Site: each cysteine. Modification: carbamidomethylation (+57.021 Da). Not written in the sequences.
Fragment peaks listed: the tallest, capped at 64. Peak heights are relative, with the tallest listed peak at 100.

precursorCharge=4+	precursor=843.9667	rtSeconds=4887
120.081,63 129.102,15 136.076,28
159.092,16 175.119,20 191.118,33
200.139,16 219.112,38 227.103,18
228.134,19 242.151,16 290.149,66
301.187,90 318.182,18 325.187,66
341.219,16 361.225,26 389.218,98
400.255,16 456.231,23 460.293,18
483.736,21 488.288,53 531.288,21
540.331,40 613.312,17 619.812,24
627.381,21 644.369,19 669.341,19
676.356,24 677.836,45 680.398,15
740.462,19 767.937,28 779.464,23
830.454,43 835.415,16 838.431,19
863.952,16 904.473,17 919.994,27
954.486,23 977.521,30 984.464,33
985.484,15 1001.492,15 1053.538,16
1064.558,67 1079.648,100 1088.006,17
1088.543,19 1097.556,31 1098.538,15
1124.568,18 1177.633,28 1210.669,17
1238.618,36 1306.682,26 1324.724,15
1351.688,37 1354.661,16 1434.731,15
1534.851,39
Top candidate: AFAVVPGQDKPVMTVANIPLNMPELLVQVPGK, fairly confident, 90%
Matched intensity: 53% | Backbone bonds with an ion: 12 of 31 | Neutral mass: 3371.838 Da
Interpreted peaks: imm. F (120.08), y1-H2O+ (129.10), a2+ (191.12), int NI-CO (200.14), b2+ (219.11), int PE (227.10), int NI (228.13), b3+ (290.15), y3+ (301.19), int FAV (318.18), int NIP (325.19), int LVQ (341.22), a4+ (361.23), b4+ (389.22), y4+ (400.26), a5+ (460.29), b5+ (488.29), y10++ (540.33), y6+ (627.38), int PELLVQ (680.40), y7+ (740.46), y14++ (767.94), b18++ (919.99), y10+ (1079.65), y11+ (1210.67), y12+ (1324.72), y14+ (1534.85)
Probably co-isolated: LDRDPASGTALQEISFWLNLER (3+), giving y1+ (175.12), y4+ (531.29), y5+ (644.37), y6+ (830.45), y7+ (977.52), y8+ (1064.56), b11+ (1097.56), y9+ (1177.63), y10+ (1306.68), b13+ (1354.66), y11+ (1434.73)

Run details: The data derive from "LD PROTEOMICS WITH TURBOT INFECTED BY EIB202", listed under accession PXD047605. The sample comes from Scophthalmus maximus. The sample: material: liver lipid droplets; time: 48 hours post-injection; treatment: PBS injection (control). Cleavage enzyme: trypsin. Peptides were fragmented with HCD and the spectra were recorded on Q Exactive HF.